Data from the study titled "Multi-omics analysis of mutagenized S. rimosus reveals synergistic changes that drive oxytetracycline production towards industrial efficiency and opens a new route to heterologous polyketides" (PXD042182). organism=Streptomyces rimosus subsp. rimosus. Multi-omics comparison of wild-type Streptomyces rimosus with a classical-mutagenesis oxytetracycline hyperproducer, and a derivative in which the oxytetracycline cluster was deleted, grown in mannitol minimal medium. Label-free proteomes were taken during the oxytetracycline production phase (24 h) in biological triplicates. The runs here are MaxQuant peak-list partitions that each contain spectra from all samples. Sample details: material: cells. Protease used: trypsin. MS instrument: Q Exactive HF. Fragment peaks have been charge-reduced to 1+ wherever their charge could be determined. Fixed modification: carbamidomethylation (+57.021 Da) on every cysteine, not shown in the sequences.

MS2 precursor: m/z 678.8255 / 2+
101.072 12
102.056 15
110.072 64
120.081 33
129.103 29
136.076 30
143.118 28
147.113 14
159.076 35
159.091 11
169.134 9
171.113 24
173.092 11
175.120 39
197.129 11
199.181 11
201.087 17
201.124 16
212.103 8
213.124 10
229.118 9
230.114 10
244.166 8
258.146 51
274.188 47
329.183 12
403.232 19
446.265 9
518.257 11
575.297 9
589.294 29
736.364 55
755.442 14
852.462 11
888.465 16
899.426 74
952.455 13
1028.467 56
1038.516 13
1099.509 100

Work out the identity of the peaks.
- 175.120: y1 +R
- 274.188: y2 +V
- 403.232: y3 +E
- 518.257: y4 +D
- 589.294: y5 +A
- 736.364: y6 +F
- 899.426: y7 +Y
- 1028.467: y8 +E
- 1099.509: y9 +A
- 159.076: b2 +TG
- 258.146: b3 +V
- 329.183: b4 +A
- 143.118: internal VA-CO
- 171.113: internal VA
- 173.092: internal AE-CO
- 201.087: internal AE
- 201.124: internal EV-CO
- 229.118: internal EV
- 102.056: immonium E
- 120.081: immonium F
- 136.076: immonium Y

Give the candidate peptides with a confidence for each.
1. TGVAEYFADEVR [0.99]